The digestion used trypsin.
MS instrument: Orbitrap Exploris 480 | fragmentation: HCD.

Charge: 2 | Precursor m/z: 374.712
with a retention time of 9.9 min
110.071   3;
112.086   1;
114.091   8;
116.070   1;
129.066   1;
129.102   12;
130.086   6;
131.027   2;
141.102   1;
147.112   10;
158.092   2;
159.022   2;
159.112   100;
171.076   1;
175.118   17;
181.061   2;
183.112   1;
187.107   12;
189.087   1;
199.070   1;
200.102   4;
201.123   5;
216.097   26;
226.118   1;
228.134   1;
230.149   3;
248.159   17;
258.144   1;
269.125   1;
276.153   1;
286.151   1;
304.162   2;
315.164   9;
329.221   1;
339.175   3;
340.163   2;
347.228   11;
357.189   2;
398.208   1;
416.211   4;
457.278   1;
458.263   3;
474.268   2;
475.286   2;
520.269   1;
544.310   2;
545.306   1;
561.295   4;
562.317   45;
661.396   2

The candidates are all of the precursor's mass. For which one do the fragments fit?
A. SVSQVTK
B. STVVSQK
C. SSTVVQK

A - SVSQVTK. Ion matches (b and y): 6 for A, 3 for B and 2 for C.

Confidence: 0.99
Assignments: 129.10 -> y1-H2O; 130.09 -> y1-NH3; 147.11 -> y1; 159.11 -> a2; 183.11 -> internal-VT-H2O; 187.11 -> b2; 201.12 -> internal-VT; 216.10 -> internal-SQ; 228.13 -> internal-QV; 230.15 -> y2-H2O; 248.16 -> y2; 315.16 -> internal-VSQ; 347.23 -> y3; 416.21 -> internal-SQVT; 457.28 -> y4-H2O; 458.26 -> y4-NH3; 475.29 -> y4; 544.31 -> y5-H2O; 562.32 -> y5